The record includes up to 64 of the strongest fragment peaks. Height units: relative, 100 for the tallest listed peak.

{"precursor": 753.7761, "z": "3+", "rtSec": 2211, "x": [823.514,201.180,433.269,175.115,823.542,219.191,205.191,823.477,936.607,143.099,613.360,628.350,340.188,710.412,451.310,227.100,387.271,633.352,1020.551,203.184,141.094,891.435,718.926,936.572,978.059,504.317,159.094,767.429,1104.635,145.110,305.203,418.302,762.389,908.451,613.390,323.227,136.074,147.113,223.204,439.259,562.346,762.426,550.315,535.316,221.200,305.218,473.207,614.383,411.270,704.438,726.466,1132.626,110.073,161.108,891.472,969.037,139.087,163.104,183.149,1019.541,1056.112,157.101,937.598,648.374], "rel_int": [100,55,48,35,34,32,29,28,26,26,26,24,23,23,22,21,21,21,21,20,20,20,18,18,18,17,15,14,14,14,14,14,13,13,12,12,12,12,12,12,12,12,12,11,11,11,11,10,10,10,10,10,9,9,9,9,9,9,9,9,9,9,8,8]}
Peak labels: y3 +LVR at 387.271, y5 +PE at 613.360, y7 +PL at 823.514, y8 +L at 936.572, b1 +(+304.21)-Q at 433.269, b2 +A at 504.317, b3 +E at 633.352, b4 +E at 762.389, b5 +E at 891.435, b7++ +K(+304.21)L at 718.926, b8++ +P at 767.429, b7-NH3++ at 710.412, internal LPE at 340.188
Assignment: (+304.21)-QAEEEK(+304.21)LPLPELVR
Assignment confidence: 0.99
Modified residues: an iTRAQ 8-plex tag on the N-terminus and an iTRAQ 8-plex tag on K6
Elemental formula: C87[13C]14H171N25[15N]2O30
Monoisotopic mass: 2258.3096 Da
Precursor mass error: -1.4 ppm
Cleavages seen: 10 of 13
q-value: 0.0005
Protein: Triosephosphate isomerase (USP5, A0ABI7XRR2)
Protein's organism: Felis catus
Neutral mass: 2258.306 Da
Stretches of unproven order: P10-E11, L12-R14

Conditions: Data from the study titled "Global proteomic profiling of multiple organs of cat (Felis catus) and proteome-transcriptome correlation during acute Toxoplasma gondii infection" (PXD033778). Sample from Felis catus. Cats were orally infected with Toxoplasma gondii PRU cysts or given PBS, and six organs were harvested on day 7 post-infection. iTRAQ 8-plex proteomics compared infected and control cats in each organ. Experimental condition: time: 7 days post-infection. The digestion used trypsin. MS used: TripleTOF 5600.